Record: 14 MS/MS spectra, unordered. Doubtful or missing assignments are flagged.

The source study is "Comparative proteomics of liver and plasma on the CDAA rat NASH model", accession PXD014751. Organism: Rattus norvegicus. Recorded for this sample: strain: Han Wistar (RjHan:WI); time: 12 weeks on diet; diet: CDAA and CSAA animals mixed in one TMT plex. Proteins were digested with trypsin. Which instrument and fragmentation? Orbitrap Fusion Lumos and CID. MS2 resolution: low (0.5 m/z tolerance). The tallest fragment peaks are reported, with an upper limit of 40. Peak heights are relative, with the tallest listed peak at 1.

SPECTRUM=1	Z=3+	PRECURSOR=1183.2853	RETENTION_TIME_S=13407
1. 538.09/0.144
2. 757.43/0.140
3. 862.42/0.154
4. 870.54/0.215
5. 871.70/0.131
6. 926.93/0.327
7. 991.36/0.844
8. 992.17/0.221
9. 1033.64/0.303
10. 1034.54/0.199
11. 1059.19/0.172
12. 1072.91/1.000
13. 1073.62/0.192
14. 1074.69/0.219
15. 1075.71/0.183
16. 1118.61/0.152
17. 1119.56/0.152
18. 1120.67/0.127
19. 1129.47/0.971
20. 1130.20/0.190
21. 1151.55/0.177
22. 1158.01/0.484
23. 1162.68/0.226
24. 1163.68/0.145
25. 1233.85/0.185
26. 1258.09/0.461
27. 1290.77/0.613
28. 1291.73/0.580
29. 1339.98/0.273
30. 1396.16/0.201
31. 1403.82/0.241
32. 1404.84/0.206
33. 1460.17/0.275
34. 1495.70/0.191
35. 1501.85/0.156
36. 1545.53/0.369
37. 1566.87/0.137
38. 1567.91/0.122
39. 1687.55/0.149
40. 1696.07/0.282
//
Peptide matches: unknown

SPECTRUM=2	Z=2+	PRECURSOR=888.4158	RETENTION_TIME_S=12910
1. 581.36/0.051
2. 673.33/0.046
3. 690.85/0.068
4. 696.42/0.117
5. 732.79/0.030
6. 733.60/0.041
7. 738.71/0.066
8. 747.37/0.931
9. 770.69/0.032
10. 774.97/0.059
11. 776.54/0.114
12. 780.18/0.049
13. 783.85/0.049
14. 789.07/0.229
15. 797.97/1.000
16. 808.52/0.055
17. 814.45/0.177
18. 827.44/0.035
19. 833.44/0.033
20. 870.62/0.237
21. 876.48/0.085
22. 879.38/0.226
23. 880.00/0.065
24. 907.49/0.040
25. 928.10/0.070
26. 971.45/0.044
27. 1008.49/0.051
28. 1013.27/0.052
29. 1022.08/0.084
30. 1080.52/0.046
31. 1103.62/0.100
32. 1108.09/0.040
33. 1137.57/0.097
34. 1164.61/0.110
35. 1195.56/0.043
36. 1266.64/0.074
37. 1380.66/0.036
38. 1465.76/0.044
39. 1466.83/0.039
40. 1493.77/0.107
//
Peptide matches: {"[+229.1629]-GFFDPNTEENLTY": "99%"}
Mods: a TMT 6/10/11-plex tag on the N-terminus
Termini: one end was not made by the enzyme
Marked peaks:
581.36 → b3
696.42 → b4
879.38 → precursor-H2O++
907.49 → b6
1008.49 → b7
1080.52 → y9
1137.57 → b8
1195.56 → y10
1266.64 → b9
1380.66 → b10
1465.76 → a11
1493.77 → b11

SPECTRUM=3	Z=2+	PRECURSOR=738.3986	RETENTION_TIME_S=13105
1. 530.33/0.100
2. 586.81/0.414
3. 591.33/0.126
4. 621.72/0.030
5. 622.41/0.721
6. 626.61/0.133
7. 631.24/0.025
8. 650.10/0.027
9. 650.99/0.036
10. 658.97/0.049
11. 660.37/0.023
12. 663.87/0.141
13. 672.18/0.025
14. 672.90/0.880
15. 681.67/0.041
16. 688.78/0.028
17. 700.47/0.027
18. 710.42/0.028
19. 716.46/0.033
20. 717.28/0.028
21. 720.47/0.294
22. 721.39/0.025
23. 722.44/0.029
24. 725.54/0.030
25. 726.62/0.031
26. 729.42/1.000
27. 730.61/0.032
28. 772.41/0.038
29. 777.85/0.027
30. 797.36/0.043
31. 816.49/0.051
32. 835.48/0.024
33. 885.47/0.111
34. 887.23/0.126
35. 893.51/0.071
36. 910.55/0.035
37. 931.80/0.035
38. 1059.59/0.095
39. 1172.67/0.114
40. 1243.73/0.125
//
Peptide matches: {"[+229.1629]-VDFPQDQLATL": "99%"}
Mods: a TMT 6/10/11-plex tag on the N-terminus
Termini: one end was not made by the enzyme
Marked peaks:
591.33 → b3
729.42 → precursor-H2O++
816.49 → b5
885.47 → y8
1059.59 → b7
1172.67 → b8
1243.73 → b9

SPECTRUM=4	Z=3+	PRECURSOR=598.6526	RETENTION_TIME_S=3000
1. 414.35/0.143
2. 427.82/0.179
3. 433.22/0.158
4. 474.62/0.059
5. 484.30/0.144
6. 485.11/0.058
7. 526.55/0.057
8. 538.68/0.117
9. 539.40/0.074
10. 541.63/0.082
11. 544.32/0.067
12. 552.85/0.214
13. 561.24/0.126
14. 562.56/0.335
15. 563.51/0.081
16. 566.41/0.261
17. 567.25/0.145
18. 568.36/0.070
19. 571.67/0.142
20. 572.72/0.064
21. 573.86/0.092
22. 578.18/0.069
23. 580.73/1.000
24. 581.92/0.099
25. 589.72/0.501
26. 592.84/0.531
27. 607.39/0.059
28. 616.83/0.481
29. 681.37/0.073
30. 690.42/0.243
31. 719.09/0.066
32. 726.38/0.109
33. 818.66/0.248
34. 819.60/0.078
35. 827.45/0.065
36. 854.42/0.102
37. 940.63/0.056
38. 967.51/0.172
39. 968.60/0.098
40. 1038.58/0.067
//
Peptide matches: {"[+229.1629]-QAC[+57.0215]HQLHQEGK[+229.1629]": "99%"}
Mods: a TMT 6/10/11-plex tag on the N-terminus, carbamidomethylation on C3 and a TMT 6/10/11-plex tag on K11
Termini: one end was not made by the enzyme
Marked peaks:
414.35 → y5++
427.82 → b5++
433.22 → y2
484.30 → b6++
552.85 → b7++
561.24 → a3
562.56 → y3
563.51 → y3 M+1
592.84 → precursor-H2O+++
616.83 → b8++
681.37 → b9++
690.42 → y4
719.09 → y10++
726.38 → b4
827.45 → y5
854.42 → b5
940.63 → y6
967.51 → b6
968.60 → b6 M+1

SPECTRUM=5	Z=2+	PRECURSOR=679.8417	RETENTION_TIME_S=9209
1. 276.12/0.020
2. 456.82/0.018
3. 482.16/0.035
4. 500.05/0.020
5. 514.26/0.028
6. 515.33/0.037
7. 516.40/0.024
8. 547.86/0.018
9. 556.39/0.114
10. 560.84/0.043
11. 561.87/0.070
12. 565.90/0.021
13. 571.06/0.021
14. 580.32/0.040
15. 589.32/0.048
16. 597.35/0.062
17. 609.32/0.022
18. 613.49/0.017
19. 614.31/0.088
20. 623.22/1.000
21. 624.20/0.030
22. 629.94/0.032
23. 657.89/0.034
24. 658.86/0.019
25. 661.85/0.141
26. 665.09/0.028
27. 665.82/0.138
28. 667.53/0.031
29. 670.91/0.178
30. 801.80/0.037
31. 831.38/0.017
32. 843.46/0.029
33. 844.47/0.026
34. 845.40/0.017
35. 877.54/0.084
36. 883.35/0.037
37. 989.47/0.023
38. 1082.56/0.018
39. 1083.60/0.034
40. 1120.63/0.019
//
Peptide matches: {"[+229.1629]-GNIYSINEGY": "60%", "something else": "40%"}
Marked peaks:
482.16 → y4
514.26 → b3
670.91 → precursor-H2O++
877.54 → b6
1120.63 → b8

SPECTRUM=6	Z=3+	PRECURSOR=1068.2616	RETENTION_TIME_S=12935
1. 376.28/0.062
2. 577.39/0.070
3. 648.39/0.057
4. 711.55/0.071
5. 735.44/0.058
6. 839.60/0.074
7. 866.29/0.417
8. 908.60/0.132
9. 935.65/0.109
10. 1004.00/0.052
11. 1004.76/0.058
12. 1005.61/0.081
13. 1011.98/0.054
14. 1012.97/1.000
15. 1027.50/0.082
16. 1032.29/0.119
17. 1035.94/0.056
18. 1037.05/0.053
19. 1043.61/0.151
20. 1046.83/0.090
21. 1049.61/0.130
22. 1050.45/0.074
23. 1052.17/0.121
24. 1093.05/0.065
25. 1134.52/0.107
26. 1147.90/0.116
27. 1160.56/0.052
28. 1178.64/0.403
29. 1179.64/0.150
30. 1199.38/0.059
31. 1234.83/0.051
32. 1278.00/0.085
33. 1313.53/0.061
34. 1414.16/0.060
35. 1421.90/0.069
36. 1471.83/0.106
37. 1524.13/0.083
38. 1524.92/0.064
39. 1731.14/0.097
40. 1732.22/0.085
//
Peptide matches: {"[+229.1629]-SLFASAENEPPVPLVGNWRPPQPIK[+229.1629] at M+1": "45%", "[+229.1629]-SLFASAENEPPVPLVGN[+0.9840]WRPPQPIK[+229.1629]": "30%", "[+229.1629]-SLFASAEN[+0.9840]EPPVPLVGNWRPPQPIK[+229.1629]": "15%"}
The extra dalton could be deamidation or an isotope peak.
Marked peaks for the leading candidate:
376.28 → y1
577.39 → b3
648.39 → b4
711.55 → y10++
735.44 → b5
866.29 → y13++
908.60 → y6
935.65 → b7
1012.97 → y16++
1046.83 → y7-H2O
1049.61 → b8
1050.45 → b8 M+1
1134.52 → y18++
1147.90 → b19++
1160.56 → b9-H2O
1178.64 → b9
1179.64 → b9 M+1
1278.00 → y21++
1313.53 → y22++
1414.16 → b24++
1421.90 → y10
1471.83 → b12
1731.14 → y13
1732.22 → y13 M+1

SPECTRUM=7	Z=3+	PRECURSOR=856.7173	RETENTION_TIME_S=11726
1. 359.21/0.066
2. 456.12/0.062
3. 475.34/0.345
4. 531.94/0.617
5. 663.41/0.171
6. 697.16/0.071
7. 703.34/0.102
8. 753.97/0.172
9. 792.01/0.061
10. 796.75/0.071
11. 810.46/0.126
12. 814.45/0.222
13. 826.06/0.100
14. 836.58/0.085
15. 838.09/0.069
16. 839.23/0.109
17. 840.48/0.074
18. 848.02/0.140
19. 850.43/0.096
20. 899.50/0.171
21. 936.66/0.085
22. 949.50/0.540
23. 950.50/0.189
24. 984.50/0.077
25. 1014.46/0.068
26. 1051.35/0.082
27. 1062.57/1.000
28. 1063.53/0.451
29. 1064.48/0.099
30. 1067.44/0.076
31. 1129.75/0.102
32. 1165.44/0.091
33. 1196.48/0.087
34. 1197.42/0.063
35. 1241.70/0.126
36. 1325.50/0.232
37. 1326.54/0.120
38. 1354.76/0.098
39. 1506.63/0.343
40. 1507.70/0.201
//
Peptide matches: {"[+229.1629]-ATDEGFVIPDEGGPQEEQEEY": "90%"}
Mods: a TMT 6/10/11-plex tag on the N-terminus
Termini: one end was not made by the enzyme
Marked peaks:
475.34 → b7++
531.94 → b8++
697.16 → y5
703.34 → b5
850.43 → b6
936.66 → b16++
949.50 → b7
950.50 → b7 M+1
1051.35 → y8
1062.57 → b8
1063.53 → b8 M+1
1129.75 → b19++
1165.44 → y10
1506.63 → y13
1507.70 → y13 M+1

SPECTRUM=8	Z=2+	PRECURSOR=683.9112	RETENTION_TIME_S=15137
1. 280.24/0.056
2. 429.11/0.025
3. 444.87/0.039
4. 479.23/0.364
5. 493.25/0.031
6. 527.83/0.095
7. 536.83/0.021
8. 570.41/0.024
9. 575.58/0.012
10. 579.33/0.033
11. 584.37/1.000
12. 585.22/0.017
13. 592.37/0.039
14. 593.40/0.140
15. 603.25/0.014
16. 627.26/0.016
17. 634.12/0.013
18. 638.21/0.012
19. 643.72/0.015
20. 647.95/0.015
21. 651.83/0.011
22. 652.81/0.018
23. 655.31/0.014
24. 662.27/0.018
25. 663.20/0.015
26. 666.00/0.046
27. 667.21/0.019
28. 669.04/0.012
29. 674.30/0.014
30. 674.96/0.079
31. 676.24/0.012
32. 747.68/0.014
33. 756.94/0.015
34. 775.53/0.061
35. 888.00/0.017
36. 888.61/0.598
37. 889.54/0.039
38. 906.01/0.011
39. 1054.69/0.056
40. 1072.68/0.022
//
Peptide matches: {"[+229.1629]-FIITALPSIY": "99%"}
Mods: a TMT 6/10/11-plex tag on the N-terminus
Termini: one end was not made by the enzyme
Marked peaks:
479.23 → y4
592.37 → y5
674.96 → precursor-H2O++
775.53 → b5
888.61 → b6
889.54 → b6 M+1
1054.69 → b8-H2O
1072.68 → b8

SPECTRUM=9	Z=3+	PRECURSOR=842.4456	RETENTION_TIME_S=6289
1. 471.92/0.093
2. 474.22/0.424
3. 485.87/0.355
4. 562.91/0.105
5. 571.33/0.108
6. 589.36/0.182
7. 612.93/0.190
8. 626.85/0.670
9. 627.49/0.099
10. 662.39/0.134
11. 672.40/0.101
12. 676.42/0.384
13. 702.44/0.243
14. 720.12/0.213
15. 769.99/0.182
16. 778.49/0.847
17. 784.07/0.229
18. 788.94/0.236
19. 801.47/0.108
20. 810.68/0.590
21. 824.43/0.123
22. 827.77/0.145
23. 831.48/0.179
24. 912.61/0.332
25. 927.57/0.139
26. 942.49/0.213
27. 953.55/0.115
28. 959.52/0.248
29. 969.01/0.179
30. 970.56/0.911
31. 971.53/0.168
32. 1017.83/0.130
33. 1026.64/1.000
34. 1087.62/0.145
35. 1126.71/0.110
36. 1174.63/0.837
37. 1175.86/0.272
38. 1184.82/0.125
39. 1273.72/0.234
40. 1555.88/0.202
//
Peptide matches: {"[+229.1629]-RGAGTP[+15.9949]GQPGQVSQQELDTVVR": "70%", "something else": "30%"}
Marked peaks:
474.22 → y4
485.87 → b8++
562.91 → b10++
571.33 → b4 or y5-H2O
589.36 → y5
626.85 → b11++
672.40 → b5
676.42 → b12++
702.44 → y6
720.12 → b13++
778.49 → y14++
784.07 → b14++
824.43 → b7-H2O
831.48 → y7
912.61 → b16++
927.57 → y17++
942.49 → y8-NH3
953.55 → b8-NH3
959.52 → y8
969.01 → b17++ or y18-H2O++
970.56 → b8
971.53 → b8 M+1
1026.64 → b18++
1087.62 → y9
1126.71 → b20++
1174.63 → y10
1273.72 → y11
1555.88 → y14

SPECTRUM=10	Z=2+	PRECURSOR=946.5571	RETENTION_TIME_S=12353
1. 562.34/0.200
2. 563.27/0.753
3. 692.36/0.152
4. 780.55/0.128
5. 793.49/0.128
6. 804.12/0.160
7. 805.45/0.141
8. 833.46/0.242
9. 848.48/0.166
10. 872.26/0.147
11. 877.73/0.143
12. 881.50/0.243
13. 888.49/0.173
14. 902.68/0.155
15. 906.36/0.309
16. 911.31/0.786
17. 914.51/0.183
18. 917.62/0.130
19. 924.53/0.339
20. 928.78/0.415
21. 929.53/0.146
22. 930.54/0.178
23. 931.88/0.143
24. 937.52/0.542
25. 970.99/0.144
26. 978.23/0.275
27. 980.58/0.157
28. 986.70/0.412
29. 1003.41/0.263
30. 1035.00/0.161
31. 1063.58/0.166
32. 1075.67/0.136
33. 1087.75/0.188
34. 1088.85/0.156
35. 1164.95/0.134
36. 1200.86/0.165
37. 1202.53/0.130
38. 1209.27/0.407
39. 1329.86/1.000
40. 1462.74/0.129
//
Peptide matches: {"[+229.1629]-FAN[+0.9840]EITPITISVK[+229.1629]": "98%"}
Mods: a TMT 6/10/11-plex tag on the N-terminus, deamidation on N3 and a TMT 6/10/11-plex tag on K13
Marked peaks:
562.34 → y3
563.27 → b3
692.36 → b4
805.45 → b5
888.49 → b6-H2O
906.36 → b6
937.52 → precursor-H2O++
986.70 → y7
1003.41 → b7
1087.75 → y8
1088.85 → y8 M+1
1200.86 → y9
1329.86 → y10

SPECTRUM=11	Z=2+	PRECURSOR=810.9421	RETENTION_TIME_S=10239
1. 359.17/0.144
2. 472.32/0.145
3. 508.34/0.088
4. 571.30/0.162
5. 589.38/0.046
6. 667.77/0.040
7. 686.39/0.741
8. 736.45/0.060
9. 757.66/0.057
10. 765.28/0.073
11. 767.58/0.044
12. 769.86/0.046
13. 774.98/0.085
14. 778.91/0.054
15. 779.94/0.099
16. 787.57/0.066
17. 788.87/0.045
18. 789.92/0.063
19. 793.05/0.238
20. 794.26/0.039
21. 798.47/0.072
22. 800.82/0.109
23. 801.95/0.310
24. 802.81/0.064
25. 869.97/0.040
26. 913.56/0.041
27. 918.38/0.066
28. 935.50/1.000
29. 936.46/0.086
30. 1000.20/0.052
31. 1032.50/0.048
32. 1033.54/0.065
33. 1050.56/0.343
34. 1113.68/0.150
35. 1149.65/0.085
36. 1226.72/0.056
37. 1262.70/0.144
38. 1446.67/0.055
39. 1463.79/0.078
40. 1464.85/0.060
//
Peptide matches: {"[+229.1629]-ELVN[+0.9840]NLAEIYGR": "99%"}
Mods: a TMT 6/10/11-plex tag on the N-terminus and deamidation on N4
Marked peaks:
359.17 → b1
472.32 → b2
508.34 → y4
571.30 → b3
686.39 → b4
801.95 → precursor-H2O++
913.56 → b6
935.50 → y8
936.46 → y8 M+1
1032.50 → y9-H2O
1033.54 → y9-NH3
1050.56 → y9
1113.68 → b8
1149.65 → y10
1226.72 → b9
1262.70 → y11
1446.67 → b11

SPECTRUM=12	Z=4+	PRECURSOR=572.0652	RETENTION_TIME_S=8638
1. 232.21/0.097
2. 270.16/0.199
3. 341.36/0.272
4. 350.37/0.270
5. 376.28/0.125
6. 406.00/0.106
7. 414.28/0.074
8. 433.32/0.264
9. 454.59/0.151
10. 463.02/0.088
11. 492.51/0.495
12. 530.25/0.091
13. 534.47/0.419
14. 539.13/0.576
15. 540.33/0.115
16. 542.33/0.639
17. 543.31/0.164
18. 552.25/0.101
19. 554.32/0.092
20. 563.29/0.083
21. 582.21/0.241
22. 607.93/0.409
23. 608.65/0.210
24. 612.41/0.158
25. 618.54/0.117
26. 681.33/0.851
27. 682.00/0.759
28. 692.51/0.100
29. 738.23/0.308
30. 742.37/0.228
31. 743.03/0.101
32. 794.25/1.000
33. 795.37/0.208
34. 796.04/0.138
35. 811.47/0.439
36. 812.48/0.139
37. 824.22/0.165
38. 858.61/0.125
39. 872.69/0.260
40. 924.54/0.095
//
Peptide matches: {"[+229.1629]-ALQPGDIFFPRDEHGK[+229.1629]": "99%"}
Mods: a TMT 6/10/11-plex tag on the N-terminus and a TMT 6/10/11-plex tag on K16
Termini: one end was not made by the enzyme
Marked peaks:
350.37 → y4++
376.28 → y1
414.28 → b2
433.32 → y2
492.51 → y10+++
534.47 → y7++
542.33 → b3
543.31 → b3 M+1
582.21 → y13+++
607.93 → y8++
618.54 → b14+++
681.33 → y9++
738.23 → y10++
794.25 → b12++
811.47 → b6
812.48 → b6 M+1
824.22 → y12++
858.61 → b13++
872.69 → y13++
924.54 → b7

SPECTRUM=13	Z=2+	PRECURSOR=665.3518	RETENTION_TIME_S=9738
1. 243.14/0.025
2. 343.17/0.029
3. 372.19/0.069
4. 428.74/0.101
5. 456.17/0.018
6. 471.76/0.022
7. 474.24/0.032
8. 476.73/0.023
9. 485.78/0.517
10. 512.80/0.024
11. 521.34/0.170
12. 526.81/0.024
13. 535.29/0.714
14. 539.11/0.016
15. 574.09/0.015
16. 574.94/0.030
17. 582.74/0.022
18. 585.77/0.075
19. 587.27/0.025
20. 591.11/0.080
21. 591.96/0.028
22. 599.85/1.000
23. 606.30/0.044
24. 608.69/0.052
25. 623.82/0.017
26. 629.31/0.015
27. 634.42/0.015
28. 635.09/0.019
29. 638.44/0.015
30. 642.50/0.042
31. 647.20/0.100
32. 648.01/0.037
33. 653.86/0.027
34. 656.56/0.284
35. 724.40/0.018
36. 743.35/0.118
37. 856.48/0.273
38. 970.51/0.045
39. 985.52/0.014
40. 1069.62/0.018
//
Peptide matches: {"[+229.1629]-DFNHINVEL": "99%"}
Mods: a TMT 6/10/11-plex tag on the N-terminus
Termini: one end was not made by the enzyme
Marked peaks:
243.14 → y2-H2O
343.17 → y3-NH3
372.19 → b4++
428.74 → b5++
485.78 → b6++
535.29 → b7++
587.27 → y5
599.85 → b8++
606.30 → b3
656.56 → precursor-H2O++
743.35 → b4
856.48 → b5
970.51 → b6
1069.62 → b7

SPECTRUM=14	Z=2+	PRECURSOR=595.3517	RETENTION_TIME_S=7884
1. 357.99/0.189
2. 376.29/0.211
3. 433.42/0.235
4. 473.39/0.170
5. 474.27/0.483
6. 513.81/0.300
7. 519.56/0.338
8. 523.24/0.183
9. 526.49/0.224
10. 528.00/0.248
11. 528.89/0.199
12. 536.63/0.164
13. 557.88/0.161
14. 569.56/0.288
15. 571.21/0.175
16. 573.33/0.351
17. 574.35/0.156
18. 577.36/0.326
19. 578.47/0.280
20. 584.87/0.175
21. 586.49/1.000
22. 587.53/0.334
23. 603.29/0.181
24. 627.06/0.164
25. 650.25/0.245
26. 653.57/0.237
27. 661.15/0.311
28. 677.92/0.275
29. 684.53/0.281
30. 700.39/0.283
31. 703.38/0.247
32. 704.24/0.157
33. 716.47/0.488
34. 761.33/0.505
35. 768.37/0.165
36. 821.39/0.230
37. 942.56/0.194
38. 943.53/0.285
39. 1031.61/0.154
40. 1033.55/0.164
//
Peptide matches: {"[+229.1629]-EDIITTIR": "30%", "something else": "70%"}
Marked peaks:
474.27 → b2
586.49 → precursor-H2O++
603.29 → y5
700.39 → b4
716.47 → y6